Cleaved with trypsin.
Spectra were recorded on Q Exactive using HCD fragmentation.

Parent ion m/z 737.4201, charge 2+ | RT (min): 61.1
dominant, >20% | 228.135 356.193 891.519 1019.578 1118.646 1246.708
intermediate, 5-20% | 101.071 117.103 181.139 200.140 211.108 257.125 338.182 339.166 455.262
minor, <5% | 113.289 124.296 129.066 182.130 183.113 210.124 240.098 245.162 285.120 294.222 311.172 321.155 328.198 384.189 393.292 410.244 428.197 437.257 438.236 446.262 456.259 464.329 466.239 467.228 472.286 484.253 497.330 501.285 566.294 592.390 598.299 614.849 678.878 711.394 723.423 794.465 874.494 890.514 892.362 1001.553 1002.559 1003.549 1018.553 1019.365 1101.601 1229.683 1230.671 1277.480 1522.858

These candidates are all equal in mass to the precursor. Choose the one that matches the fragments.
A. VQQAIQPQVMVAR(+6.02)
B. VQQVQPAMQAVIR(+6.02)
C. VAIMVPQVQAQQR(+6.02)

It's B: VQQVQPAMQAVIR(+6.02).

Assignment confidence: 99%
Fragment matches: 101.07: immonium Q, 181.14: y(1), 200.14: a(2), 210.12: b(2)-18, 211.11: b(2)-17, 228.14: b(2), 257.13: internal QQ, 294.22: y(2), 328.20: a(3), 338.18: b(3)-18, 339.17: b(3)-17, 356.19: b(3), 393.29: y(3), 428.20: internal QPAM, 438.24: b(4)-17, 446.26: y(8)(2+), 455.26: b(4), 464.33: y(4), 484.25: internal QQVQ, 566.29: b(5)-17, 592.39: y(5), 598.30: internal PAMQAV, 723.42: y(6), 794.47: y(7), 874.49: y(8)-17, 891.52: y(8), 1002.56: y(9)-17, 1019.58: y(9), 1118.65: y(10), 1229.68: y(11)-17, 1246.71: y(11)